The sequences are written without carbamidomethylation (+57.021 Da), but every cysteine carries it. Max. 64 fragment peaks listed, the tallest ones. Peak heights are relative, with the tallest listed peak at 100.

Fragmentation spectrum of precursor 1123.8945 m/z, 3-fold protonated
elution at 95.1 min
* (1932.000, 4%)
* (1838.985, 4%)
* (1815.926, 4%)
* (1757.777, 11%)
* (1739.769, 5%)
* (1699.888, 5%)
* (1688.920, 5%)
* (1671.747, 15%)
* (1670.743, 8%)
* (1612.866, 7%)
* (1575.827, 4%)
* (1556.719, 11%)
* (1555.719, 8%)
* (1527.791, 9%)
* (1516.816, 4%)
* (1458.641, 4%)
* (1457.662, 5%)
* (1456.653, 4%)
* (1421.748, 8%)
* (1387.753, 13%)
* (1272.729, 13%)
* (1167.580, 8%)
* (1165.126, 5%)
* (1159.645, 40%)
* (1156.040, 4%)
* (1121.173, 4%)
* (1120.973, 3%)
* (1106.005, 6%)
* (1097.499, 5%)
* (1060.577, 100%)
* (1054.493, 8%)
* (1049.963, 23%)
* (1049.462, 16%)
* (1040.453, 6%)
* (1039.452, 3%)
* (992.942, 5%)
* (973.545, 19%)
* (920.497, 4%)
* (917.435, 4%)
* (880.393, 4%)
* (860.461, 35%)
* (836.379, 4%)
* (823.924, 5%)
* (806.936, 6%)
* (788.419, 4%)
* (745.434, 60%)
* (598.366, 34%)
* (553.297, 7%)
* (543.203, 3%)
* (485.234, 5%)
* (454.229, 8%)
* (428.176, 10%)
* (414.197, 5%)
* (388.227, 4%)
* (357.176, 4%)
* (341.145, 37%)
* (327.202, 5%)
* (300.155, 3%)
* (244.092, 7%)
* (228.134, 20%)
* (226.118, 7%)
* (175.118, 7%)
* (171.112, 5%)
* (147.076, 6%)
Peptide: LGEGQFGEVHLCEVDSPQDLVSLDFPLNVR (confidence 0.90)
Modified residues: only the fixed ones; Matched intensity: 85%; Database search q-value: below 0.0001; From protein: Epithelial discoidin domain-containing receptor 1 (DDR1, Q08345); Organism: Homo sapiens; Measured neutral mass: 3368.662 Da
Annotation: 1060.577: y9; 745.434: y6; 1159.645: y10; 341.145: PQD internal; 860.461: y7; 598.366: y5; 1049.963: b19 2+ 13C; 228.134: LN internal; 973.545: y8; 1049.462: b19 2+; 1671.747: b15 13C; 1272.729: y11; 1387.753: y12; 1556.719: b14 13C; 1757.777: b16; 428.176: DSPQ internal; 1670.743: b15; 1167.580: b11; 454.229: PQDL internal; 1555.719: b14; 1054.493: b10; 226.118: PQ internal; 1612.866: y14; 553.297: PQDLV internal; 244.092: QD internal; 175.118: y1; 1040.453: b19-H2O 2+; 1106.005: b20 2+; 806.936: y14 2+; 1739.769: b16-H2O; 1457.662: b13 13C; 327.202: LNV internal; 1097.499: b20-NH3 2+; 1699.888: y15; 485.234: b5; 171.112: b2; 1456.653: b13; 388.227: y3; 357.176: b4; 917.435: b9; 300.155: b3

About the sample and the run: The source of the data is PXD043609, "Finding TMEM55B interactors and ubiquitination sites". Sampled organism(s): Homo sapiens. Experimental condition: strain: U2OS; material: cells; genotype: overexpression of TMEM55B-GFP; extract: GFP immunoprecipitation, gel bands. Protease: trypsin. Note that the data were acquired on Orbitrap Fusion Lumos with HCD fragmentation.